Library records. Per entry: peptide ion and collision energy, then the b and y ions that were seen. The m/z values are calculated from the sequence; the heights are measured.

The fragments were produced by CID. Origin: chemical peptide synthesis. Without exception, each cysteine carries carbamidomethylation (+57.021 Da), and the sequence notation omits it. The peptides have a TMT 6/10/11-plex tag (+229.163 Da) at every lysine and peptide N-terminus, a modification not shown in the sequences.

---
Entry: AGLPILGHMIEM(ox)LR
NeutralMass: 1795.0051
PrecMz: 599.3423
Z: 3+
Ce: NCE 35
mz: [175.119,301.207,435.238,471.313,473.236,494.811,501.747,558.289,560.331,564.281,568.366,616.873,663.357,677.365,681.450,719.899,748.410,754.912,794.534,808.406,811.454,851.555,945.464,1002.486,1115.570]
intensity: [4,4,8,38,50,100,29,21,71,42,33,17,8,58,79,4,8,25,33,54,25,71,8,17,4]
ion: ["y1","b1","y3","b3","y7 2+","b8 2+","y8 2+","y9 2+","b9 2+","y4","b4","b10 2+","y11 2+","y5","b5","y12 2+","y13 2+","b12 2+","b6","y6","b13 2+","b7","y7","y8","y9"]

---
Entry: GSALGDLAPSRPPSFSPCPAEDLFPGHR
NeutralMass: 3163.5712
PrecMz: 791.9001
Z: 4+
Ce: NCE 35
mz: [233.630,312.178,363.706,369.199,374.224,421.219,433.536,445.261,466.252,485.741,521.259,543.921,558.345,569.786,572.931,605.282,613.320,615.366,627.854,637.633,649.801,676.380,689.667,698.327,718.678,724.907,726.405,730.393,741.843,751.029,768.423,774.708,812.402,815.378,841.432,841.957,843.477,850.745,869.752,885.473,907.420,914.514,931.126,955.946,960.136,970.474,997.494,1014.015,1033.997,1041.511,1077.513,1098.599,1126.039,1138.564,1161.558,1162.581,1220.094,1276.636,1298.595,1350.171,1395.647,1396.185,1427.208]
intensity: [1,2,2,2,1,2,1,7,52,3,2,1,9,44,1,1,28,6,37,1,2,5,2,41,3,3,12,53,7,22,9,12,11,1,28,28,18,1,2,100,2,29,2,5,3,15,10,74,1,5,2,6,55,38,7,8,18,7,4,5,1,2,1]
ion: ["y4 2+","y2","y6 2+","y3","b2","y7 2+","y11 3+","b3","y4","y8 2+","y9 2+","y14 3+","b4","y10 2+","y15 3+","y16 3+","y5","b5","b11 2+","y17 3+","y11 2+","b12 2+","y18 3+","y12 2+","y19 3+","b13 2+","y6","b6","y13 2+","y20 3+","b14 2+","y21 3+","y22 3+","y14 2+","y7","b15 2+","b7","y23 3+","y24 3+","b16 2+","y16 2+","b8","y26 3+","y17 2+","y27 3+","y8","b27 3+","b18 2+","y18 2+","y9","y19 2+","b10","y20 2+","y10","y21 2+","b21 2+","b22 2+","b23 2+","y11","b24 2+","y12","y26 2+","b26 2+"]

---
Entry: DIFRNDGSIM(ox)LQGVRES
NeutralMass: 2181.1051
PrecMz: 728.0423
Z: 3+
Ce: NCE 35
mz: [345.197,381.229,391.194,438.250,458.281,490.262,495.764,524.275,547.283,567.791,596.803,605.350,624.333,654.317,675.342,697.850,711.338,754.392,761.451,788.426,789.389,818.422,846.932,862.923,875.494,896.467,919.465,935.461,974.517,990.521,1048.546,1134.574,1135.578,1192.599,1247.658]
intensity: [18,12,4,4,7,2,100,5,15,9,2,10,10,4,11,9,2,5,4,12,6,13,6,1,2,9,20,7,2,4,2,1,1,35,1]
ion: ["b1","b4 2+","y3","b5 2+","b2","y4","b6 2+","b7 2+","y5","b8 2+","y11 2+","b3","b9 2+","y12 2+","y6","b10 2+","y13 2+","b11 2+","b4","y7","y14 2+","b12 2+","b13 2+","y15 2+","b5","b14 2+","y16 2+","y8","b15 2+","b6","y9","b8","y10","y11","b9"]

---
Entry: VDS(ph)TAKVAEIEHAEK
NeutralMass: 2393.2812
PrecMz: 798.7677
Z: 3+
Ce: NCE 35
mz: [329.239,357.211,376.276,421.732,444.266,478.274,505.318,542.795,570.807,576.355,578.314,611.264,620.341,627.848,655.860,712.312,713.414,720.381,776.923,783.349,806.477,841.996,842.457,892.520,909.974,945.492,955.541,976.019,1010.014,1033.532,1084.584,1140.607,1155.621,1239.675,1254.689,1439.755,1681.881]
intensity: [3,5,20,2,22,2,19,3,7,21,6,4,11,3,6,5,40,24,100,10,6,29,18,23,9,14,12,15,5,4,19,3,8,2,4,9,1]
ion: ["b1","y4 2+","y1","y5 2+","b2","y6 2+","y2","y7 2+","b6 2+","y3","y8 2+","b3","b7 2+","y9 2+","b8 2+","b4","y4","b9 2+","b10 2+","b5","y10 2+","y11 2+","y5","y12 2+","b12 2+","b13 2+","y6","y13 2+","b14 2+","y14 2+","y7","b6","y8","b7","y9","b9","b11"]

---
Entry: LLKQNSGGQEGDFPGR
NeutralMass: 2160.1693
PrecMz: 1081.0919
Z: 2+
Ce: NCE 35
mz: [329.193,343.254,456.338,476.262,591.289,628.890,648.310,692.919,757.441,777.353,785.951,813.596,843.465,853.426,905.411,909.968,916.999,941.655,962.433,965.525,994.036,1019.454,1055.698,1106.486,1142.730,1199.751,1220.529,1256.773,1348.588,1384.831,1513.874,1570.895,1685.922,1705.846,1818.930,1832.991,1987.065]
intensity: [3,2,2,61,2,1,10,2,2,3,3,9,18,4,2,6,5,7,2,1,6,9,7,6,3,2,8,5,6,5,20,2,100,6,6,11,5]
ion: ["y3","b1","b2","y4","y5","b8 2+","y6","b9 2+","b10 2+","y7","b11 2+","b3","b12 2+","y14 2+","y8","y15 2+","b13 2+","b4","y9","b14 2+","b15 2+","y10","b5","y11","b6","b7","y12","b8","y13","b9","b10","b11","b12","y14","y15","b13","b15"]

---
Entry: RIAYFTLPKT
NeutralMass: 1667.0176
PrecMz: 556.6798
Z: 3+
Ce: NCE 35
mz: [285.700,287.692,344.234,367.232,386.271,440.766,468.292,477.323,491.290,574.376,596.358,687.460,733.456,774.987,788.508,880.524,935.576,981.572,1094.656]
intensity: [1,16,3,4,9,10,2,17,35,100,4,10,2,2,5,2,1,12,9]
ion: ["b3 2+","y3 2+","y4 2+","b4 2+","b1","b5 2+","y6 2+","y2","b6 2+","y3","b8 2+","y4","b4","b9 2+","y5","b5","y6","b6","b7"]

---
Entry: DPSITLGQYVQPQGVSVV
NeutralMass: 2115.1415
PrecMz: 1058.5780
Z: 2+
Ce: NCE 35
mz: [345.197,460.277,529.282,588.335,642.366,685.388,743.414,813.446,856.498,912.515,913.519,1041.578,1075.578,1204.641,1260.658,1303.710,1373.742,1431.768,1474.790,1587.874,1656.879,1771.959]
intensity: [25,18,7,7,14,43,14,29,21,18,50,39,7,11,7,50,4,100,11,7,7,7]
ion: ["b1","y5","b3","y6","b4","y7","b5","y8","b6","y9","b7","b8","y10","b9","y12","b10","y13","b11","y14","y15","b13","y17"]

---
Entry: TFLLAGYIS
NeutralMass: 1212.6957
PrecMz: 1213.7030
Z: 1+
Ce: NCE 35
mz: [478.286,591.370,704.454,775.492,832.513,995.576,1108.660]
intensity: [12,31,43,44,47,100,93]
ion: ["b2","b3","b4","b5","b6","b7","b8"]

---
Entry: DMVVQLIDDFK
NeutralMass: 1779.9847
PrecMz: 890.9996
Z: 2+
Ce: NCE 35
mz: [345.197,376.276,433.745,476.238,490.287,523.344,575.306,603.850,638.371,653.384,674.374,718.905,753.398,802.433,866.482,915.517,979.566,1028.601,1107.625,1143.628,1206.693,1258.655,1305.762,1405.724,1436.802]
intensity: [18,52,11,37,9,100,57,5,48,3,33,11,31,46,40,37,25,23,20,38,43,54,7,13,9]
ion: ["b1","y1","y5 2+","b2","y6 2+","y2","b3","y8 2+","y3","y9 2+","b4","y10 2+","y4","b5","y5","b6","y6","b7","y7","b8","y8","b9","y9","b10","y10"]